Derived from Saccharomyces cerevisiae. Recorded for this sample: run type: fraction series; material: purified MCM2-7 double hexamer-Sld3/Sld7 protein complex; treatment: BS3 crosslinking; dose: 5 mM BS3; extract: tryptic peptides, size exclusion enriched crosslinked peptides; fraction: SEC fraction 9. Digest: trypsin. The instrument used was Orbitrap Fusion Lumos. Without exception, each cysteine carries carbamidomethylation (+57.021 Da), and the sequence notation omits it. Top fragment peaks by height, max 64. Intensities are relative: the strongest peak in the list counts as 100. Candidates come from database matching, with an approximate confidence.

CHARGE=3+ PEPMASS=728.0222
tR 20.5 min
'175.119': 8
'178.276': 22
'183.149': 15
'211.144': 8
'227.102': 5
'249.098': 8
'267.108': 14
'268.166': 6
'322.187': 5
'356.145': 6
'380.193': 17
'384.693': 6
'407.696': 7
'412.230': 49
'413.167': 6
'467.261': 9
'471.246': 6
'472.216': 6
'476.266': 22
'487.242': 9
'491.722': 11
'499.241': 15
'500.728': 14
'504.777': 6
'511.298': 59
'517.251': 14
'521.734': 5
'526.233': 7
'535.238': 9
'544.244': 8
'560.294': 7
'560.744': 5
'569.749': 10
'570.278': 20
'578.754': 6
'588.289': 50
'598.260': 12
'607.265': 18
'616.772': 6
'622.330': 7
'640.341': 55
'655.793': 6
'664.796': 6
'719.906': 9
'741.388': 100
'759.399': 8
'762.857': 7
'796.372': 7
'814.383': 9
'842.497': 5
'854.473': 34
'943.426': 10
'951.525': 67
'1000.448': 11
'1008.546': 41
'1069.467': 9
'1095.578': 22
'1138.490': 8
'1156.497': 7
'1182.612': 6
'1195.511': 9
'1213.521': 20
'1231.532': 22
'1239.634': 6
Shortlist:
- EHLHAPEEGSSGPLTEVGT[Dehydrated]PR | strong
Formula: C93H144N28O33; Mass error: -0.1 ppm; Bond coverage: 16 of 20; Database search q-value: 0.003; Protein: DNA replication licensing factor MCM3 (MCM3, P24279); Position in protein: 850-870; Organism: Saccharomyces cerevisiae; Precursor neutral mass: 2181.045 Da; Order not fixed by the main ion series: E1-H2, P6-E7, G18-P20
Identified fragments:
mz,ion
175.119,y1
412.230,y4
511.298,y5
640.341,y6
741.388,y7
854.473,y8
951.525,y9
476.266,y9²⁺
1008.546,y10
504.777,y10²⁺
1095.578,y11
1182.612,y12
1239.634,y13
267.108,b2
380.193,b3
517.251,b4
588.289,b5
814.383,b7
407.696,b7²⁺
943.426,b8
472.216,b8²⁺
1000.448,b9
500.728,b9²⁺
544.244,b10²⁺
1231.532,b12
664.796,b13²⁺
622.330,y6-H2O
467.261,y9-H2O²⁺
249.098,b2-H2O
499.241,b4-H2O
570.278,b5-H2O
796.372,b7-H2O
491.722,b9-H2O²⁺
1069.467,b10-H2O
535.238,b10-H2O²⁺
1156.497,b11-H2O
578.754,b11-H2O²⁺
1213.521,b12-H2O
607.265,b12-H2O²⁺
655.793,b13-H2O²⁺
762.857,b15-H2O²⁺
560.294,a5
183.149,int. PL-CO
211.144,int. PL
227.102,int. PE
268.166,int. GPL
322.187,int. LHA
356.145,int. PEE
413.167,int. PEEG